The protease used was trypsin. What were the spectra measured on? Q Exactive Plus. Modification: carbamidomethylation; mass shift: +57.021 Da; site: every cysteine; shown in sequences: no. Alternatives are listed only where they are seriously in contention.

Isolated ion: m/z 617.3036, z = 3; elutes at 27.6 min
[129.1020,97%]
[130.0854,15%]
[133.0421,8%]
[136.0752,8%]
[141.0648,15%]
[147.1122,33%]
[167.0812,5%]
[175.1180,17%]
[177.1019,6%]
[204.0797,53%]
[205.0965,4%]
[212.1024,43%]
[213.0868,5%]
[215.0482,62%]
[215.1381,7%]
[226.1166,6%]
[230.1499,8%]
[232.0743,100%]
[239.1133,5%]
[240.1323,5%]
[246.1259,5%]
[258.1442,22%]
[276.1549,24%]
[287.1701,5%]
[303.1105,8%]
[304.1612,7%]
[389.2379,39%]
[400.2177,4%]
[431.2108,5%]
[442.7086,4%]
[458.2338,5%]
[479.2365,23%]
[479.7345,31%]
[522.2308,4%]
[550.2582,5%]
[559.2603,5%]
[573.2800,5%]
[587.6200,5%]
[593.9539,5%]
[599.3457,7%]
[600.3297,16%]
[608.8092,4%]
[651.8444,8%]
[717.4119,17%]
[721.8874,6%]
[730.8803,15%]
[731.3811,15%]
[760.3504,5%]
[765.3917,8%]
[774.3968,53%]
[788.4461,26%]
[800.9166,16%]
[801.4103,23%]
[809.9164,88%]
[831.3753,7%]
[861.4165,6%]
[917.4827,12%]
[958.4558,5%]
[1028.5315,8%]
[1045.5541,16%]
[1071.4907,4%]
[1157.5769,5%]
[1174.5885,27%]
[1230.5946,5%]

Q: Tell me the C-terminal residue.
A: Lysine, i.e. K.

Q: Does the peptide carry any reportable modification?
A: No.

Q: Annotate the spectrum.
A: [(147.1122, "y1 +K"), (276.1549, "y2 +E"), (389.2379, "y3 +L"), (717.4119, "y6 +TNI"), (788.4461, "y7 +A"), (917.4827, "y8 +E"), (1045.5541, "y9 +Q"), (1174.5885, "y10 +E"), (651.8444, "y11++ +K"), (730.8803, "y13++ +GT"), (774.3968, "y14++ +S"), (809.9164, "y15++ +A"), (232.0743, "b2 +AC"), (303.1105, "b3 +A"), (129.1020, "y1-H2O"), (130.0854, "y1-NH3"), (258.1442, "y2-H2O"), (1028.5315, "y9-NH3"), (765.3917, "y14-H2O++"), (800.9166, "y15-H2O++"), (801.4103, "y15-NH3++"), (204.0797, "a2"), (230.1499, "internal TK"), (287.1701, "internal GTK"), (400.2177, "internal ATNI"), (133.0421, "Imm-C(cam)"), (731.3811, "y13++ isotope")]

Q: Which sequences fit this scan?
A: ACASGTKEQEATNILEK [near certain, 99%]

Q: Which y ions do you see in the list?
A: y1, y2, y3, y6, y7, y8, y9, y10, y11, y13, y14 and y15.

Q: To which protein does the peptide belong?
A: Putative proteasome subunit alpha1 (TGGT1_242290, A0A125YL90), residues 172 to 188.

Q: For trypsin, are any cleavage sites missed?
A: The count is 1, after K7.